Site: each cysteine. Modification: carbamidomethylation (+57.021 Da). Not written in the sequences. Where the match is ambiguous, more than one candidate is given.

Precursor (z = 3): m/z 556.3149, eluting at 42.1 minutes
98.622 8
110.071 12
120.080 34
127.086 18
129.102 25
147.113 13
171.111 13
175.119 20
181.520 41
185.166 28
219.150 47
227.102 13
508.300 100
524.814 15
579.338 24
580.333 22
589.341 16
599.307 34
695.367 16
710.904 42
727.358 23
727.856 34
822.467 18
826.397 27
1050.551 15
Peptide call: FVDKELLDKAPVHR
Confidence in the match: 99%
PTMs: none
Chemical formula: C76H123N21O21
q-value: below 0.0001
Protein match: Uncharacterized protein (TGME49_314480, S8ER74)
Species: Toxoplasma gondii
Measured neutral mass: 1665.923 Da
Order taken from the database: F1-V2, D3-K4, D8-K9, P11-H13
Peak identities:
imm H 110.071
imm F 120.080
y(1) 175.119
a(2) 219.150
y(4) 508.300
y(9)++ 524.814
y(5) 579.338
b(10)++ 580.333
y(10)++ 589.341
y(12)++ 710.904
y(7) 822.467

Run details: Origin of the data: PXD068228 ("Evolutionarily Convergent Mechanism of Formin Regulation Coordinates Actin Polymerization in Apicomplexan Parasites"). The material is from Toxoplasma gondii ME49. Recorded for this sample: strain: ME49; extract: in-gel tryptic digest. enzyme=trypsin. For these measurements the instrument was Orbitrap Eclipse.